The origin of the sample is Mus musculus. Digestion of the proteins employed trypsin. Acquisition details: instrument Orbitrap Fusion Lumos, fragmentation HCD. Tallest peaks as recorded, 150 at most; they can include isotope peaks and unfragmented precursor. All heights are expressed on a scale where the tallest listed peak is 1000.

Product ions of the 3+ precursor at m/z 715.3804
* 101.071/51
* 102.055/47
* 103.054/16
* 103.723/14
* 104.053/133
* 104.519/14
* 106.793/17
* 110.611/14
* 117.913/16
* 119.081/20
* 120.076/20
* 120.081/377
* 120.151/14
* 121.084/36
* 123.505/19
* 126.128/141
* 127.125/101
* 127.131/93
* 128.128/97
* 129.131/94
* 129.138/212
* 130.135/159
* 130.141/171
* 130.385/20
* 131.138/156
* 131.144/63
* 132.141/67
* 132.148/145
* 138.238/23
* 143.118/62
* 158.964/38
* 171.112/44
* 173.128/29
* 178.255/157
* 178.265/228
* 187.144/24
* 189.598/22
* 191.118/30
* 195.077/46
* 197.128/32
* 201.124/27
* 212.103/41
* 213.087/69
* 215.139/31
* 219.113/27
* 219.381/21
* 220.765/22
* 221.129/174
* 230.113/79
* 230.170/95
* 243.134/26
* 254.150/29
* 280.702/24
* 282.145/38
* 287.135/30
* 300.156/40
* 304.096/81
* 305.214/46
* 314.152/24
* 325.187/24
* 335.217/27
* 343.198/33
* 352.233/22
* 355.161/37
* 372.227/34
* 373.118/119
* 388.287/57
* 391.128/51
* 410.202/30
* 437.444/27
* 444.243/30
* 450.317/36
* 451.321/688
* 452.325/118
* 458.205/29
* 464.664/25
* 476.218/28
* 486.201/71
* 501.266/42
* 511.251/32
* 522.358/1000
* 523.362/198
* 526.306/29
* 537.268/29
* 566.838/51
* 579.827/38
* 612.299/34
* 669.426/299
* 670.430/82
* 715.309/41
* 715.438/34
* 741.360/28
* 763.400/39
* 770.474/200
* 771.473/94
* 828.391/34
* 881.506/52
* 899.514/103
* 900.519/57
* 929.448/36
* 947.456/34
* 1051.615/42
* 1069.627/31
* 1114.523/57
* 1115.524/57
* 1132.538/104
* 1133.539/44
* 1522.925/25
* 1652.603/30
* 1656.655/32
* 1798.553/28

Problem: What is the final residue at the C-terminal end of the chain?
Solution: Lysine, written K.

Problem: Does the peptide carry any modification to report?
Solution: Yes, it has a TMTpro tag on K17.

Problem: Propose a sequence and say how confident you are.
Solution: DGMSLQTLTQGLETFAK(tmtpro)
Certainty: firm, 99%

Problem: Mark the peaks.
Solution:
- 522.358: y(2)
- 451.321: y(1)
- 120.081: immonium F
- 669.426: y(3)
- 129.138: reporter
- 770.474: y(4)
- 523.362: y(2) iso1
- 130.141: reporter
- 130.135: reporter
- 131.138: reporter
- 132.148: reporter
- 126.128: reporter
- 104.053: immonium M
- 373.118: b(4)-H2O
- 452.325: y(1) iso1
- 1132.538: b(11)
- 899.514: y(5)
- 127.125: reporter
- 128.128: reporter
- 771.473: y(4) iso1
- 129.131: reporter
- 127.131: reporter
- 670.430: y(3) iso1
- 304.096: b(3)
- 230.113: internal QT
- 486.201: b(5)-H2O
- 132.141: reporter
- 131.144: reporter
- 143.118: internal GL-CO
- 900.519: y(5) iso1
- 1115.524: b(11)-H2O iso1
- 1114.523: b(11)-H2O
- 881.506: y(5)-H2O
- 101.071: immonium Q
- 391.128: b(4)
- 102.055: immonium E
- 305.214: whole tag
- 1133.539: b(11) iso1
- 171.112: internal GL
- 1051.615: y(7)-H2O
- 212.103: internal QT-H2O
- 300.156: internal GLE
- 282.145: internal GLE-H2O
- 121.084: immonium F iso1
- 929.448: b(9)-H2O
- 947.456: b(9)
- 828.391: b(8)-H2O
- 343.198: internal LQT
- 197.128: internal TL-H2O
- 215.139: internal TL
- 1069.627: y(7)
- 444.243: internal QTLT
- 287.135: internal TQG
- 191.118: internal FA-CO
- 173.128: internal SL-CO
- 526.306: y(7)-H2O²⁺
- 219.113: internal FA
- 335.217: y(3)²⁺
- 201.124: internal SL
- 243.134: internal LE
- 325.187: internal LQT-H2O
- 187.144: internal TL-CO

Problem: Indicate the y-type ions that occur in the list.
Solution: y1, y2, y3, y4, y5 and y7.

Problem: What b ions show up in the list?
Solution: b3, b4, b9 and b11.

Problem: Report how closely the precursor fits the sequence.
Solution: +1.8 ppm, based on a calculated m/z of 715.3791.